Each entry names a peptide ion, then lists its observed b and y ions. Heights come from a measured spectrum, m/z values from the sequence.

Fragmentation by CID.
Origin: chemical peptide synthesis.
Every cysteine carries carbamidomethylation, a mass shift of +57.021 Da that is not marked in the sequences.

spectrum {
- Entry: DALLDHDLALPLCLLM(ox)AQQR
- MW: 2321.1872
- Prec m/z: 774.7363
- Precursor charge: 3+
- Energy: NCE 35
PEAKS
(303.178,11) "y(2)"
(325.158,5) "y(5)^2"
(413.239,5) "b(4)"
(431.236,20) "y(3)"
(438.242,7) "y(7)^2"
(447.222,2) "b(8)^2"
(482.740,5) "b(9)^2"
(502.273,36) "y(4)"
(518.257,11) "y(8)^2"
(528.266,5) "b(5)"
(539.282,9) "b(10)^2"
(574.799,7) "y(9)^2"
(587.809,9) "b(11)^2"
(623.326,100) "y(10)^2"
(644.351,11) "b(12)^2"
(649.309,32) "y(5)"
(665.325,9) "b(6)"
(679.868,23) "y(11)^2"
(715.386,9) "y(12)^2"
(724.366,27) "b(13)^2"
(762.393,41) "y(6)"
(780.352,9) "b(7)"
(829.442,7) "y(14)^2"
(837.450,20) "b(15)^2"
(875.477,25) "y(7)"
(893.436,7) "b(8)"
(897.971,5) "y(15)^2"
(910.968,36) "b(16)^2"
(946.486,36) "b(17)^2"
(955.485,5) "y(16)^2"
(964.473,23) "b(9)"
(1010.516,25) "b(18)^2"
(1012.027,11) "y(17)^2"
(1035.507,20) "y(8)"
(1068.569,5) "y(18)^2"
(1074.545,23) "b(19)^2"
(1077.557,100) "b(10)"
(1104.087,5) "y(19)^2"
(1148.591,2) "y(9)"
(1174.610,5) "b(11)"
(1245.644,9) "y(10)"
(1287.694,7) "b(12)"
}

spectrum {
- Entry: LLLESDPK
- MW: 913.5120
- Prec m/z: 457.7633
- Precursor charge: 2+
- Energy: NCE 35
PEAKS
(147.113,3) "y(1)"
(227.175,41) "b(2)"
(244.166,55) "y(2)"
(340.259,9) "b(3)"
(344.679,14) "y(6)^2"
(359.193,2) "y(3)"
(401.221,1) "y(7)^2"
(446.225,7) "y(4)"
(469.302,3) "b(4)"
(556.334,1) "b(5)"
(575.267,16) "y(5)"
(671.361,55) "b(6)"
(688.351,100) "y(6)"
(768.414,6) "b(7)"
(801.435,3) "y(7)"
}

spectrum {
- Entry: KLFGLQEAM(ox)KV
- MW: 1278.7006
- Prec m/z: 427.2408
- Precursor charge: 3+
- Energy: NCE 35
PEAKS
(197.112,2) "y(3)^2"
(232.631,7) "y(4)^2"
(242.186,14) "b(2)"
(246.181,7) "y(2)"
(280.184,8) "b(5)^2"
(297.152,8) "y(5)^2"
(344.213,68) "b(6)^2"
(361.181,46) "y(6)^2"
(389.255,17) "b(3)"
(393.217,20) "y(3)"
(408.734,33) "b(7)^2"
(417.723,6) "y(7)^2"
(444.253,16) "b(8)^2"
(446.276,43) "b(4)"
(464.254,47) "y(4)"
(517.771,7) "b(9)^2"
(519.768,16) "y(9)^2"
(559.360,71) "b(5)"
(576.310,21) "y(10)^2"
(581.818,29) "b(10)^2"
(593.296,100) "y(5)"
(687.419,15) "b(6)"
(721.355,4) "y(6)"
(816.461,3) "b(7)"
(1034.534,1) "b(9)"
}

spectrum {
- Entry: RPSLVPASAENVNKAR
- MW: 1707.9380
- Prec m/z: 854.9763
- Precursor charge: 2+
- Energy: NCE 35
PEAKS
(254.161,5) "b(2)"
(374.251,3) "y(3)"
(454.277,11) "b(4)"
(494.762,8) "y(9)^2"
(553.346,32) "b(5)"
(578.807,5) "y(11)^2"
(587.362,5) "y(5)"
(611.333,3) "b(12)^2"
(684.883,14) "y(13)^2"
(701.405,57) "y(6)"
(721.436,8) "b(7)"
(767.920,22) "b(15)^2"
(776.926,11) "y(15)^2"
(808.468,11) "b(8)"
(830.448,14) "y(7)"
(879.505,8) "b(9)"
(901.485,5) "y(8)"
(988.517,8) "y(9)"
(1008.547,49) "b(10)"
(1059.554,5) "y(10)"
(1122.590,19) "b(11)"
(1156.607,100) "y(11)"
(1221.659,16) "b(12)"
(1255.675,16) "y(12)"
(1335.702,16) "b(13)"
(1368.759,8) "y(13)"
(1455.791,16) "y(14)"
(1463.797,5) "b(14)"
(1534.834,24) "b(15)"
(1552.844,46) "y(15)"
}

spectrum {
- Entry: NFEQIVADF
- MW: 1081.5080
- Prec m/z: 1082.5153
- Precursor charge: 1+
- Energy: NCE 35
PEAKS
(391.161,4) "b(3)"
(519.220,12) "b(4)"
(564.303,4) "y(5)"
(632.304,45) "b(5)"
(692.361,6) "y(6)"
(731.372,69) "b(6)"
(802.409,60) "b(7)"
(821.404,7) "y(7)"
(917.436,100) "b(8)"
(968.472,2) "y(8)"
}

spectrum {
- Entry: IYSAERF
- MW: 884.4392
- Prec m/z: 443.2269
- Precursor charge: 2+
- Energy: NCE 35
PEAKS
(277.155,40) "b(2)"
(360.687,2) "b(6)^2"
(364.187,5) "b(3)"
(386.685,2) "y(6)^2"
(451.230,3) "y(3)"
(522.267,7) "y(4)"
(609.299,100) "y(5)"
(720.367,2) "b(6)"
(772.362,6) "y(6)"
}

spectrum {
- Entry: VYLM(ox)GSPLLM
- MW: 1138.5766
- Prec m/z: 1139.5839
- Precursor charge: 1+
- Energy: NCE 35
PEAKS
(376.223,1) "b(3)"
(473.279,20) "y(4)"
(523.258,4) "b(4)"
(560.311,3) "y(5)"
(617.333,3) "y(6)"
(667.312,17) "b(6)"
(764.368,10) "y(7)"
(877.452,46) "y(8)"
(990.533,100) "b(9)"
(1040.516,2) "y(9)"
}

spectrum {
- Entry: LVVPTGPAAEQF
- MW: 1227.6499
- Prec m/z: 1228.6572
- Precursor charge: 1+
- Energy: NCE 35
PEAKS
(662.314,5) "y(6)"
(719.336,8) "y(7)"
(735.440,2) "b(8)"
(806.477,5) "b(9)"
(820.384,2) "y(8)"
(917.436,100) "y(9)"
(935.520,10) "b(10)"
(1016.505,26) "y(10)"
(1063.578,12) "b(11)"
}

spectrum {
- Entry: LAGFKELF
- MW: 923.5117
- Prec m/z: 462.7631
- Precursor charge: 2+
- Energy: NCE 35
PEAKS
(166.086,15) "y(1)"
(185.128,27) "b(2)"
(242.150,1) "b(3)"
(279.170,100) "y(2)"
(370.703,5) "y(6)^2"
(380.224,8) "b(7)^2"
(389.218,5) "b(4)"
(406.221,3) "y(7)^2"
(536.308,4) "y(4)"
(646.356,1) "b(6)"
(683.376,5) "y(5)"
(740.398,32) "y(6)"
(759.440,18) "b(7)"
(811.435,3) "y(7)"
}

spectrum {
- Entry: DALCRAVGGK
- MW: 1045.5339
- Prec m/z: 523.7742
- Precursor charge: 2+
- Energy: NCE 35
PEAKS
(187.071,3) "b(2)"
(204.134,4) "y(2)"
(261.156,19) "y(3)"
(300.155,2) "b(3)"
(360.224,5) "y(4)"
(374.200,5) "y(7)^2"
(422.211,4) "b(8)^2"
(431.261,30) "y(5)"
(450.721,2) "b(9)^2"
(460.186,3) "b(4)"
(466.261,100) "y(9)^2"
(587.362,6) "y(6)"
(616.287,4) "b(5)"
(687.324,6) "b(6)"
(747.393,18) "y(7)"
(786.393,32) "b(7)"
(843.414,11) "b(8)"
(860.477,6) "y(8)"
(900.436,14) "b(9)"
}